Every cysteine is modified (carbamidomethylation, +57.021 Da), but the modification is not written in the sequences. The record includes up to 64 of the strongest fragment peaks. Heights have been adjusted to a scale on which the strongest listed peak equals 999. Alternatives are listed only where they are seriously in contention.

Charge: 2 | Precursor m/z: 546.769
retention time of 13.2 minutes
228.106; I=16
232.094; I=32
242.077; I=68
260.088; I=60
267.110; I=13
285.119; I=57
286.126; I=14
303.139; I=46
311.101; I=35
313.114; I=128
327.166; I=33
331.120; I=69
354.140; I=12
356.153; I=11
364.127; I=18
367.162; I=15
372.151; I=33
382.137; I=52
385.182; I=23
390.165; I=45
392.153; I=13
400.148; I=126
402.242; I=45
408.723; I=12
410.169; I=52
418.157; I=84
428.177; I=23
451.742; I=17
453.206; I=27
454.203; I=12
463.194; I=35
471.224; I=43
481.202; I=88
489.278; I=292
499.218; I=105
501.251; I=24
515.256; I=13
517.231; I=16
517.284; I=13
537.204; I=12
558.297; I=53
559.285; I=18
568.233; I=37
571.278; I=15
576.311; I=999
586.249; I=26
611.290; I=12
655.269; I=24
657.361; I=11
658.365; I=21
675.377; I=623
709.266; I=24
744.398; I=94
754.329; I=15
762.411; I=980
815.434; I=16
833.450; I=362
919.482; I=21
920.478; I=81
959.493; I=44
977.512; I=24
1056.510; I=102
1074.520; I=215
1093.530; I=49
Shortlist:
* N[+0.9840]GSASVSSVQR [high, 99%]
Modified residues: deamidation on N1 | Formula: C42H73N15O19 | Theoretical neutral mass: 1091.5207 Da | Matched intensity: 78% | Protein: Starch-binding associating with outer membrane (SAMN05444388_11738, A0A1M5VFK1) | Species: Flavobacterium johnsoniae | Order taken from the database: V9-R11
Fragment assignments: 402.242 = y3 +VQR | 489.278 = y4 +S | 576.311 = y5 +S | 675.377 = y6 +V | 762.411 = y7 +S | 833.450 = y8 +A | 920.478 = y9 +S | 977.512 = y10 +G | 260.088 = b3 +N[+0.9840]GS | 331.120 = b4 +A | 418.157 = b5 +S | 517.231 = b6 +V | 558.297 = y5-18 | 559.285 = y5-17 | 657.361 = y6-18 | 744.398 = y7-18 | 815.434 = y8-18 | 451.742 = y9-18^2 | 959.493 = y10-18 | 242.077 = b3-18 | 313.114 = b4-18 | 400.148 = b5-18 | 499.218 = b6-18 | 586.249 = b7-18 | 232.094 = a3 | 390.165 = a5

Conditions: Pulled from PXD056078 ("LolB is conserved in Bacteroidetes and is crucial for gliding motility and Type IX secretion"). The sample was sourced from Flavobacterium johnsoniae. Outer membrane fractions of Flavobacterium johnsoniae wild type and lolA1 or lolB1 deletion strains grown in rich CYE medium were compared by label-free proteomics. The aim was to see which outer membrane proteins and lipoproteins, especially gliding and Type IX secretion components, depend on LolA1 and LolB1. The digest was prepared with trypsin. The peptides were measured on timsTOF Pro.